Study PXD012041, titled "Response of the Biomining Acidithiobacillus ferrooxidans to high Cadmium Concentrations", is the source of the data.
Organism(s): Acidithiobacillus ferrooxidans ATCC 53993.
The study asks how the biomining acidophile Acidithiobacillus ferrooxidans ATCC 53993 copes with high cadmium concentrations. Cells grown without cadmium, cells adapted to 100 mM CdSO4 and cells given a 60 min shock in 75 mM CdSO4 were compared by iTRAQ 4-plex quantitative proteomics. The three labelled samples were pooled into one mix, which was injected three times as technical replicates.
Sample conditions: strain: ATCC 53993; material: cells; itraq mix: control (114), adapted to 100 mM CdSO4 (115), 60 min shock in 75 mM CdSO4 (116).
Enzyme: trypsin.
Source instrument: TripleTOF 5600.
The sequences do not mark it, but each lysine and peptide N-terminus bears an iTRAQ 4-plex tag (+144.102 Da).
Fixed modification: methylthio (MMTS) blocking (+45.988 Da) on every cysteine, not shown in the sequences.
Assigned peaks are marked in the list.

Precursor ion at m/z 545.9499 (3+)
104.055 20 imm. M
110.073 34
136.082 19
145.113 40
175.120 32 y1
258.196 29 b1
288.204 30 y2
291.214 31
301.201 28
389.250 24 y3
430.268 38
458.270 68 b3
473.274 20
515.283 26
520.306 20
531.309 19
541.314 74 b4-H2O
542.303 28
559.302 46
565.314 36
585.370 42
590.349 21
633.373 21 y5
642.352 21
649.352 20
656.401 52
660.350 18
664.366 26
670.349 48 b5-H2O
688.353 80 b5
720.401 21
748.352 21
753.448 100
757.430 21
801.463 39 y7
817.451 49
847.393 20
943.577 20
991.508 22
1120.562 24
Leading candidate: IAETEM[Oxidation]PALMTIR
Estimated confidence: more likely than not
Runners-up: IAETEMPALM[Oxidation]TIR (less likely)
The peaks do not settle the modification site.
Source protein: Adenosylhomocysteinase (ahcY, A0A2W1K676)
Location: 28-40
Neutral mass: 1634.828 Da